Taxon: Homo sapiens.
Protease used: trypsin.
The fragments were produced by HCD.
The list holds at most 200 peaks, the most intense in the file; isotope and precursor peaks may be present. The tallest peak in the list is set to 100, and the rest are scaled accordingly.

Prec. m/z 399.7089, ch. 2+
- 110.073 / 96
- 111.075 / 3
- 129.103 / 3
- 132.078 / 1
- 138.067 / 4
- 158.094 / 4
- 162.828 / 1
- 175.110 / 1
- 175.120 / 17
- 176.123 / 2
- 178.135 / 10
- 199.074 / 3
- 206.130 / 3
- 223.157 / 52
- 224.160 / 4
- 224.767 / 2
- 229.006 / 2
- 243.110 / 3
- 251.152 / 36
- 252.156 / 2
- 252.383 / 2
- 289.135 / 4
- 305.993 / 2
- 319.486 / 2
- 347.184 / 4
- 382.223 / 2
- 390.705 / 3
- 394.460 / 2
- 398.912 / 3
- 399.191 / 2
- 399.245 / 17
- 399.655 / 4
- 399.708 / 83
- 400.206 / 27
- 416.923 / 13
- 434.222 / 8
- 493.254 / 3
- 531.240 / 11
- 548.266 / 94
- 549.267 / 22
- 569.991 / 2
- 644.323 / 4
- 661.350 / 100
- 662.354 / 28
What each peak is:
ion	m/z
y1	175.120
y3	434.222
y4	548.266
y5	661.350
b2	251.152
b4	493.254
y1-NH3	158.094
y2-NH3	289.135
y4-NH3	531.240
y5-NH3	644.323
b3-H2O	347.184
a2	223.157
p-H2O 2+	390.705
p 2+	399.708
int. NQ	243.110
H immonium	110.073
H immonium isotope	111.075
y1 isotope	176.123
a2 isotope	224.160
b2 isotope	252.156
p 2+ isotope	400.206
y4 isotope	549.267
y5 isotope	662.354
Candidates:
1. HLNQMR	very strong
Mods: none | Calculated mass: 797.3966 Da | Error: +8.3 ppm | Intensity explained: 88% | Protein: Tectonin beta-propeller repeat-containing protein 2 (TECPR2, O15040) | Neutral mass: 797.403 Da | Residues the ladder does not order: none